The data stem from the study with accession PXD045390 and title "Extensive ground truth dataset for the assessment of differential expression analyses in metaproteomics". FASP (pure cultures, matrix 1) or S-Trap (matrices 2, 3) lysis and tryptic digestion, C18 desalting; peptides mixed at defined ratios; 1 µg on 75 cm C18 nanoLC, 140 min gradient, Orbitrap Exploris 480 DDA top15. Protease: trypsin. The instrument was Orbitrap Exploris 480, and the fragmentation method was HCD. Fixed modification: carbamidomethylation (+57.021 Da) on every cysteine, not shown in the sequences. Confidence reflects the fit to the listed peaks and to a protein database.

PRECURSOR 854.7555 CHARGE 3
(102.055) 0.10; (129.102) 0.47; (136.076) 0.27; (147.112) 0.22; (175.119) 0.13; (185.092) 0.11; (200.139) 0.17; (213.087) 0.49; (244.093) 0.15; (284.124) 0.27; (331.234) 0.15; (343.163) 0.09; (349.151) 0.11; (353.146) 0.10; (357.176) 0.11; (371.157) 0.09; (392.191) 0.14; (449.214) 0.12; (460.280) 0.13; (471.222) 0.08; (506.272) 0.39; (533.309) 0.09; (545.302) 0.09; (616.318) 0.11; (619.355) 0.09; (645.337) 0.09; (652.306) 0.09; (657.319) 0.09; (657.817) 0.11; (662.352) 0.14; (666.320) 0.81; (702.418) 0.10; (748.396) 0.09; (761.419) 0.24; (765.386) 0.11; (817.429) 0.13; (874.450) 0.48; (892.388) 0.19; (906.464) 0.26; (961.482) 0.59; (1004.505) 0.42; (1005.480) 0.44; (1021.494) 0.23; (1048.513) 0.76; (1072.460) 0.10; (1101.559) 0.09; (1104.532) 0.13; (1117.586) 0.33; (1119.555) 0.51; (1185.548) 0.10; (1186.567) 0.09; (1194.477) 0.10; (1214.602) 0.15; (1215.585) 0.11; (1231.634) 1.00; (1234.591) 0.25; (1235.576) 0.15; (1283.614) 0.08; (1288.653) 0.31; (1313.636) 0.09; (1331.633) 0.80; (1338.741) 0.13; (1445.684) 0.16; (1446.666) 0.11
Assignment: AKYGLEVNELNPDASSGDEIEAIK, tentative; AKYGIEVNELNPDASSGDEIEAIK, tentative
The I/L forms fit the peaks equally well.
Precursor neutral mass: 2561.245 Da
Interpreted peaks (best match):
147.112  y1
331.234  y3
460.280  y4
817.429  y7
874.450  y8
961.482  y9
1048.513  y10
1119.555  y11
1234.591  y12
1331.633  y13
666.320  y13^2
1445.684  y14
200.139  b2
533.309  b5
662.352  b6
761.419  b7
1004.505  b9
1117.586  b10
1231.634  b11
616.318  b11^2
129.102  y1-H2O
1313.636  y13-H2O
657.319  y13-H2O^2
1214.602  b11-NH3
185.092  internal PD-CO
213.087  internal PD
244.093  internal NE
284.124  internal PDA
343.163  internal EVN
357.176  internal NEL
371.157  internal PDAS
471.222  internal NELN
102.055  Imm-E
136.076  Imm-Y
657.817  y13-H2O^2+i